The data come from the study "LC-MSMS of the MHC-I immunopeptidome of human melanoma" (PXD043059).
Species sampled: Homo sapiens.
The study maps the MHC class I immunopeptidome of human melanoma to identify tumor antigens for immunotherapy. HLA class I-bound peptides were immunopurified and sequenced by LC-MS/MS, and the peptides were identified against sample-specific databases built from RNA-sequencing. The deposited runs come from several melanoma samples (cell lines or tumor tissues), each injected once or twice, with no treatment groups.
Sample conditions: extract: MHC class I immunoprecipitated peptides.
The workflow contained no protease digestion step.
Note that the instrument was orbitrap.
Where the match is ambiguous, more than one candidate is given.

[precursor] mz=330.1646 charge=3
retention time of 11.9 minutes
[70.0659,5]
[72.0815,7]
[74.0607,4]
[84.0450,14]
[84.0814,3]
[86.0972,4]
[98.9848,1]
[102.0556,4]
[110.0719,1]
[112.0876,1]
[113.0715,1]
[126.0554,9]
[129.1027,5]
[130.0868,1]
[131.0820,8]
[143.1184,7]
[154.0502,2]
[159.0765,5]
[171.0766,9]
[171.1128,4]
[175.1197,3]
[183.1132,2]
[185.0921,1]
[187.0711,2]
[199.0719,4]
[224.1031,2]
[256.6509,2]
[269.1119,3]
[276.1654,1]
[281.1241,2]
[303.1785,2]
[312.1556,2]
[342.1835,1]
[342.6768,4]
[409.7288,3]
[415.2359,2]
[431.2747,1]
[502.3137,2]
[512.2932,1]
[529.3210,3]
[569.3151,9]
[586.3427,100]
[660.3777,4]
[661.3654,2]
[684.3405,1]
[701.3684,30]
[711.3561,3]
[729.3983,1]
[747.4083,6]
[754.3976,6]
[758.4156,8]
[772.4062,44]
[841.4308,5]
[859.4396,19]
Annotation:
70.0659,imm(P)
74.0607,imm(T)
84.0450,imm(E-H2O)
102.0556,a1
112.0876,imm(R-NH3)
131.0820,int. SA-CO
159.0765,int. SA
175.1197,y1
187.0711,int. AD
199.0719,b2-H2O
256.6509,y4-NH3++
276.1654,y2
342.1835,y6-H2O++
342.6768,y6-NH3++
512.2932,y4-NH3
529.3210,y4
569.3151,y5-NH3
586.3427,y5
684.3405,y6-NH3
701.3684,y6
754.3976,y7-H2O
772.4062,y7
841.4308,y8-H2O
859.4396,y8
Assignment: ESADGPRTR
Reliability: near certain, 99%
PTMs: none
Monoisotopic mass: 987.4734 Da
Precursor error: -1.4 ppm
Matched intensity: 73%
Backbone bonds with an ion: 7 of 8
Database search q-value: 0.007
Protein match: KICSTOR complex protein SZT2 (SZT2, Q5T011)
Position in protein: 1228-1236
Organism: Homo sapiens
Neutral mass: 987.472 Da
Residues the ladder does not order: P6-R7
Looks chimeric with: AVASGTAKGAR, 3+, precursor 330.19. Ions: b2 171.1128, y3 303.1785, y4 431.2747, y5 502.3137, y7 660.3777, y8 747.4083